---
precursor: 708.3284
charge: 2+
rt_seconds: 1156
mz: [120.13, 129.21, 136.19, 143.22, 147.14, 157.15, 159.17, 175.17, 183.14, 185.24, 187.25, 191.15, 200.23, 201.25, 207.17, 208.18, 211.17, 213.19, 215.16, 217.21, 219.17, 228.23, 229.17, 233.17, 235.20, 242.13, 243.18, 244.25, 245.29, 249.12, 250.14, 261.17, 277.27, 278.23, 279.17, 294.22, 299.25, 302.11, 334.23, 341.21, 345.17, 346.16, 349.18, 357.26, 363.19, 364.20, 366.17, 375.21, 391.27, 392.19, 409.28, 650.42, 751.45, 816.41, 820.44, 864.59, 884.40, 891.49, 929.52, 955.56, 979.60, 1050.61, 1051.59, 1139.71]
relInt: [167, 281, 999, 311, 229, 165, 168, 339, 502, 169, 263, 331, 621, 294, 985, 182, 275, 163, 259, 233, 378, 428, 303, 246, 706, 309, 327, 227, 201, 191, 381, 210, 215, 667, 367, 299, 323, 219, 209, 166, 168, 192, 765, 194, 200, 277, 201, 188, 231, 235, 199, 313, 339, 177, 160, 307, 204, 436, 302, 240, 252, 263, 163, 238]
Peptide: SM[+15.9949]MADLTSSTISR, weak; else SMM[+15.9949]ADLTSSTISR, weak
The doubt is over which residue is modified.
Fragment matches (best match):
y1 +R 175.17
y3 +IS 375.21
y6 +SST 650.42
y7 +T 751.45
y8 +L 864.59
y9 +D 979.60
y10 +A 1050.61
b2 +SM[+15.9949] 235.20
b3 +M 366.17
y1-H2O 157.15
y3-H2O 357.26
b2-H2O 217.21
a2 207.17
a4 409.28
y10 iso1 1051.59

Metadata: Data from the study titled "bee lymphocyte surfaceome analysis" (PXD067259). Taxon: Apis mellifera. The digestion used trypsin. Fragmentation was carried out by HCD, with Orbitrap Exploris 240 as the instrument. Fragment m/z values are accurate only to about 0.5.